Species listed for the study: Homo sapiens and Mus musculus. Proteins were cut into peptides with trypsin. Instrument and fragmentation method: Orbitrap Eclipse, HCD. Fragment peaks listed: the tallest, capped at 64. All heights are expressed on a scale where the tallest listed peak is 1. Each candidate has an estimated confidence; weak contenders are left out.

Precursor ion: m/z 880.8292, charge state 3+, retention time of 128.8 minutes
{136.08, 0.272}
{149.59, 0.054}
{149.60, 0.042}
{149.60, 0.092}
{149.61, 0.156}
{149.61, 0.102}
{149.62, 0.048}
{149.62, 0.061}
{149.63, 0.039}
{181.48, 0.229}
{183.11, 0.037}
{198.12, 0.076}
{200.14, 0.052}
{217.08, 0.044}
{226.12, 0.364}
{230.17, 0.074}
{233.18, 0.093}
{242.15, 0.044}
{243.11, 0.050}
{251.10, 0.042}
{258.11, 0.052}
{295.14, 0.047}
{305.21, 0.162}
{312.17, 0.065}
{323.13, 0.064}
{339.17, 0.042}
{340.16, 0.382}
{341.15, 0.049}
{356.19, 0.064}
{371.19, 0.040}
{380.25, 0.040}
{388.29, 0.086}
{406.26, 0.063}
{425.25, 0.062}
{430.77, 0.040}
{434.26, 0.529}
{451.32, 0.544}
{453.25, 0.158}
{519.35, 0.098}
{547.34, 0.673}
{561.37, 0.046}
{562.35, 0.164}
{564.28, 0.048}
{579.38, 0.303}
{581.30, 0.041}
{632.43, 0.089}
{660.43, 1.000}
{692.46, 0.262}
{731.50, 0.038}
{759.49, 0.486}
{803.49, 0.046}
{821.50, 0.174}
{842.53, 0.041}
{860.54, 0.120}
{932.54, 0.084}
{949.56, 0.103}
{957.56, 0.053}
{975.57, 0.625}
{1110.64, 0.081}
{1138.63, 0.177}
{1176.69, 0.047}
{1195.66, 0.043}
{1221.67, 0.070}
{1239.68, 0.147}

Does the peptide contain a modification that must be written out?
Yes, specifically a TMTpro tag on the N-terminus and a TMTpro tag on K17.

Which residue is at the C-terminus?
Lysine, K.

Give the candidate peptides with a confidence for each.
* (+304.21)-EIIVTDYTPQNLQELQK(+304.21) (confidence 99%)

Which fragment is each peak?
136.08: Y immonium
198.12: internal-PQ-CO
217.08: internal-TD
226.12: internal-PQ
242.15: internal-LQ
243.11: internal-QN
258.11: internal-QE
305.21: whole tag
340.16: internal-PQN
356.19: internal-QNL
371.19: internal-LQE
406.26: a1+
434.26: b1+
451.32: y1+
453.25: internal-PQNL
519.35: a2+
547.34: b2+
561.37: y2-H2O+
562.35: y2-NH3+
579.38: y2+
581.30: internal-PQNLQ
632.43: a3+
660.43: b3+
692.46: y3+
731.50: a4+
759.49: b4+
803.49: y4-H2O+
821.50: y4+
842.53: b5-H2O+
860.54: b5+
932.54: y5-NH3+
949.56: y5+
957.56: b6-H2O+
975.57: b6+
1110.64: a7+
1138.63: b7+
1176.69: y7+
1221.67: b8-H2O+
1239.68: b8+

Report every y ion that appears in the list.
y1, y2, y3, y4, y5 and y7.